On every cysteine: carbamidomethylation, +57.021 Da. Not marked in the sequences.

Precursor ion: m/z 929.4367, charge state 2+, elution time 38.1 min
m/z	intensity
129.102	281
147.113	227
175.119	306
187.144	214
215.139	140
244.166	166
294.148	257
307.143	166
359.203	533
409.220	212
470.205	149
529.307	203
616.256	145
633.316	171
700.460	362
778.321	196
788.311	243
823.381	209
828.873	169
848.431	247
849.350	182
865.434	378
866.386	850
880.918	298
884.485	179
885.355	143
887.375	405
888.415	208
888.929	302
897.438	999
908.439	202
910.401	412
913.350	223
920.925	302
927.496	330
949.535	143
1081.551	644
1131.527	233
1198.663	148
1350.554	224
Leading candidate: NM(+15.99)M(+15.99)NHSQVGQGIGIPSR
Probability correct: 90%
Mods: oxidation on M2 and oxidation on M3
Formula: C74H124N26O26S2
Precursor mass error: -1.8 ppm
Intensity explained: 22%
Cleavages seen: 4 of 16
From protein: CCR4-NOT transcription complex subunit 2 (CNOT2, Q9NZN8)
Location: 138-154
Measured neutral mass: 1856.859 Da
Order taken from the database: N1-V8, G9-I12, G13-I14, P15-S16
Marked peaks: 175.119 is y1 | 359.203 is y3 | 529.307 is y5 | 884.485 is y9 | 897.438 is parent-CH4SO++ | 920.925 is parent-NH3++

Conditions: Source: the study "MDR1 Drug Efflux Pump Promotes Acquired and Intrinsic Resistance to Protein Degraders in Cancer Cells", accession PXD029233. Species sampled: Homo sapiens. The sample: strain: SUM159; material: cancer cells; resistance: MZ1-resistant; extract: total proteome. The proteins were cleaved with trypsin. Fragmented using HCD.